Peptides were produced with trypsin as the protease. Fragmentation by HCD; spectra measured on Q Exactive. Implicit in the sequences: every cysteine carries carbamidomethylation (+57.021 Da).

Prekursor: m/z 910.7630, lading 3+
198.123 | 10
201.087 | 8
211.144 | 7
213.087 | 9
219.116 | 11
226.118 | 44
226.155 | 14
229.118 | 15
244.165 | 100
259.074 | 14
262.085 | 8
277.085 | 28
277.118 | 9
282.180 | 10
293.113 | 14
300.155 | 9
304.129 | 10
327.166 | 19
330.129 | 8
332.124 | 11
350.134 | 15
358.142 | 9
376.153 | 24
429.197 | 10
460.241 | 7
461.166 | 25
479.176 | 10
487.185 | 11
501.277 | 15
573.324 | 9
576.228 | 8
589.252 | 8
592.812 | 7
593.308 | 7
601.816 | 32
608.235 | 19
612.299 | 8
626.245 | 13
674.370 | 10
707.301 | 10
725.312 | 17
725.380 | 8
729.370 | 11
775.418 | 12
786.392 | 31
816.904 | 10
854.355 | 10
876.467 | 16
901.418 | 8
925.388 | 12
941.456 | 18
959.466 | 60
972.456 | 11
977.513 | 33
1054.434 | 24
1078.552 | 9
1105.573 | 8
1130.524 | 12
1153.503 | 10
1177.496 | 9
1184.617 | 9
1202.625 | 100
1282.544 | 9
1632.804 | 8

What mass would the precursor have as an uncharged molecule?
It comes to 2729.267 Da, via (m/z − 1.00728) × 3.

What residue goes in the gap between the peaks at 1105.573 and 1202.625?
The distance between the peaks is 97.052, which fits the residue mass of proline (P), 97.053.

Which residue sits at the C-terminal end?
Lysine (K)

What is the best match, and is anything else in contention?
EGYEFVEAEVEM(+15.99)VPQTTTTLTDPK
Probability correct: 0.99
Not ruled out: -

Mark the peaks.
y2 = 244.165, y11 = 1202.625, int PQ = 226.118, y9 = 977.513, y11++ = 601.816, int EM(+15.99) = 277.085, b4-H2O = 461.166, int VEM(+15.99) = 376.153, b9 = 1054.434, b5-H2O = 608.235, int PQT = 327.166, b6 = 725.312, y8 = 876.467, b3 = 350.134, int VE = 229.118, int YE = 293.113, int EM(+15.99)-H2O = 259.074, y2-H2O = 226.155, b5 = 626.245, b8 = 925.388, y7 = 775.418, b3-H2O = 332.124, b6-H2O = 707.301, b10 = 1153.503, b4 = 479.176, int VEAE = 429.197, int PQ-CO = 198.123, y6 = 674.370, b7 = 854.355, int VEM(+15.99)-H2O = 358.142, int EF = 277.118, y5 = 573.324, b11 = 1282.544, int VEA = 300.155, int DP = 213.087, y11-H2O = 1184.617, int EA = 201.087, y10 = 1105.573, int EAE = 330.129, y11-NH3++ = 593.308, y11-H2O++ = 592.812, y4 = 460.241

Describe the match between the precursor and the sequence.
The calculated m/z comes out at 910.7616, for an error of +1.5 ppm.

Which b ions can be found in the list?
b3, b4, b5, b6, b7, b8, b9, b10 and b11.

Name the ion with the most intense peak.
Assignment for m/z 244.165: y2, i.e. the last 2 residues (PK), charge 1+.